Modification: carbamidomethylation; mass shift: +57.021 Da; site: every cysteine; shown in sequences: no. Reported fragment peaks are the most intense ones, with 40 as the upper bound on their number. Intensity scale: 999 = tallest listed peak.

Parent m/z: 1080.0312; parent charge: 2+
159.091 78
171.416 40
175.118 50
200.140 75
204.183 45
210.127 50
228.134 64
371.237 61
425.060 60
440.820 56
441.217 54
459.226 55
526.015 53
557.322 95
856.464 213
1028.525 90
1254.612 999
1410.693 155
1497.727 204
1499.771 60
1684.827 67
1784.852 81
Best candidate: QVFTWSGVPEGDGLEWPVR [confident]
Formula: C100H143N25O29
Matched intensity: 84%
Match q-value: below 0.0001
From protein: Palmitoyltransferase ZDHHC6 (ZDHHC6, Q9H6R6)
Residues: 274-292
Observed mass: 2158.048 Da
Fragment annotation: imm W at 159.09, y1 at 175.12, a2 at 200.14, b2-H2O at 210.13, b2 at 228.13, y3 at 371.24, b4-NH3 at 459.23, y4 at 557.32, y7 at 856.46, y9 at 1028.53, y11 at 1254.61, y13 at 1410.69, y14 at 1497.73, y16 at 1784.85

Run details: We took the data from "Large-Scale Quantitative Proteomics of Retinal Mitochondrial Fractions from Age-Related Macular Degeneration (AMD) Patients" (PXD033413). Sample organism: Homo sapiens. Recorded for this sample: material: retinal pigment epithelium, organelle-enriched fraction; clinical group: early AMD (Minnesota Grading System stage 2). Proteins were cut into peptides with trypsin. The mass spectrometer used for acquisition was Orbitrap Fusion Lumos.